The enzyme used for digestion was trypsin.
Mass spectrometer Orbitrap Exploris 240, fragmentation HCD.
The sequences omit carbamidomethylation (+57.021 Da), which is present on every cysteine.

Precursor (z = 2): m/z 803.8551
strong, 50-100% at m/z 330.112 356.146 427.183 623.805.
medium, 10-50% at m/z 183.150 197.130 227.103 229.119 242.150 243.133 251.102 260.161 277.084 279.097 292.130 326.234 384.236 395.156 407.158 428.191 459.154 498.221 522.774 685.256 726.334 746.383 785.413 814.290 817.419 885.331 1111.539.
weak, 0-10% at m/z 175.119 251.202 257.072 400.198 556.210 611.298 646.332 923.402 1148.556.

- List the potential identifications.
  (pyro)-QAM(ox)EPEEAAIDYQI
Chance of being right: 0.99
Not ruled out: nothing close

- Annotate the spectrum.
  * 330.112 = b3
* 356.146 = int EPE
* 427.183 = int PEEA
* 242.150 = y2-H2O
* 459.154 = b4
* 498.221 = int PEEAA
* 243.133 = y2-NH3
* 885.331 = b8
* 814.290 = b7
* 260.161 = y2
* 395.156 = b4-CH4SO
* 407.158 = int DYQ
* 685.256 = b6
* 556.210 = b5
* 1148.556 = y10

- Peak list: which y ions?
  y2 and y10.

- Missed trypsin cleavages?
  The peptide contains none.

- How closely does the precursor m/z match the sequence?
  The deviation from the calculated m/z of 803.8507 is +5.5 ppm.

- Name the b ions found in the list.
  b3, b4, b5, b6, b7 and b8.